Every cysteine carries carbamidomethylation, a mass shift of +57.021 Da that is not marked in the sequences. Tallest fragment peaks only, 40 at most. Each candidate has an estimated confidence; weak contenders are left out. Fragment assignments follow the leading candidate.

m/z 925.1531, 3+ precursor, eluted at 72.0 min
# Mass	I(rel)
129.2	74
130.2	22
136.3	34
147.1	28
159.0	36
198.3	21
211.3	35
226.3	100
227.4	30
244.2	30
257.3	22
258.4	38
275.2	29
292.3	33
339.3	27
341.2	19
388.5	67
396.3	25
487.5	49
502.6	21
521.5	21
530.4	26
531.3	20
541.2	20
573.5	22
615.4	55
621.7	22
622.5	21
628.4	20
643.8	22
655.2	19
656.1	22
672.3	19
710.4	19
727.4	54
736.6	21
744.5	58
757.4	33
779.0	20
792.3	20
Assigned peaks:
y1 147.1
y2 275.2
y3 388.5
y4 487.5
y6 744.5
b2 292.3
b11++ 643.8
y1-H2O 129.2
y2-H2O 257.3
b6-H2O 710.4
b9++ or y8++ 530.4
y5 or b5 615.4
Y immonium 136.3
W immonium 159.0
Candidate: YKPIILTDDQVDQALWEEQVLQK at M+1
Reliability: 80%

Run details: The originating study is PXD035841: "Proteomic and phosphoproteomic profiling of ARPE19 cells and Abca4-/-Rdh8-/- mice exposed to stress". The study covers Homo sapiens and Mus musculus. Conditions of this sample: genotype: Abca4-/-Rdh8-/- double knockout; material: retina. Protein cleavage by trypsin. Instrument: Orbitrap Fusion Lumos, HCD. Fragments were measured at unit resolution, so match them within 0.5 m/z.